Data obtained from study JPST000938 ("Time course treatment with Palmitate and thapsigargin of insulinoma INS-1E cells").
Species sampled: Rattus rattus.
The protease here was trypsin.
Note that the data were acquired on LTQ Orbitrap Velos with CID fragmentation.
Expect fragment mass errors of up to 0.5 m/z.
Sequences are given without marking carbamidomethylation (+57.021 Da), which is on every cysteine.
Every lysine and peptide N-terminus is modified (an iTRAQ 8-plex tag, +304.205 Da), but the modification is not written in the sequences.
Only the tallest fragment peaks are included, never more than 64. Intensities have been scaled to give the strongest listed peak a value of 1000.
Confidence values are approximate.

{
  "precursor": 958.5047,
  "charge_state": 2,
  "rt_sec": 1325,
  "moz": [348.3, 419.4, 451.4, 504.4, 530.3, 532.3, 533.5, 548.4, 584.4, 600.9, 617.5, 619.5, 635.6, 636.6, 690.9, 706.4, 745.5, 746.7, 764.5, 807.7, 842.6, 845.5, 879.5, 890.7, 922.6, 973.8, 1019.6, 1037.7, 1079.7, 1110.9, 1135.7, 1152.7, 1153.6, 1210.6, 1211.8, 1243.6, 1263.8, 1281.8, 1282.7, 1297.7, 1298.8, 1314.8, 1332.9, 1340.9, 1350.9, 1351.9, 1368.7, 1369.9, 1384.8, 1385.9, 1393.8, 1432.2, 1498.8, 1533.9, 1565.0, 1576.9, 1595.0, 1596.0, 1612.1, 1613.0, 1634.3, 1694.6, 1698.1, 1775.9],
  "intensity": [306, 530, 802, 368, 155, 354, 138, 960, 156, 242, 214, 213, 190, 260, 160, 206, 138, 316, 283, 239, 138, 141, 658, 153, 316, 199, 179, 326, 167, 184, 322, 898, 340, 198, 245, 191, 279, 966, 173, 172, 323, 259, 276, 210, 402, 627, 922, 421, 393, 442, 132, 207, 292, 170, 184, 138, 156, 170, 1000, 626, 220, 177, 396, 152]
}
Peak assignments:
451.4,y1
548.4,y2
635.6,y3
764.5,y4
879.5,y5
1210.6,y8
1297.7,y9
1384.8,y10
419.4,b1
532.3,b2
619.5,b3
706.4,b4
807.7,b5
1037.7,b7
1152.7,b8
1281.8,b9
1368.7,b10
617.5,y3-H2O
890.7,b6-H2O
1019.6,b7-H2O
1263.8,b9-H2O
504.4,a2
533.5,b2 isotope
1153.6,b8 isotope
1282.7,b9 isotope
1369.9,b10 isotope
Peptide: NLSSTTEDESPK (very strong)
Formula: C66[13C]14H134N20[15N]2O31; Error: -2.5 ppm; Matched intensity: 51%; Cleavages seen: 10 of 11; Observed mass: 1914.995 Da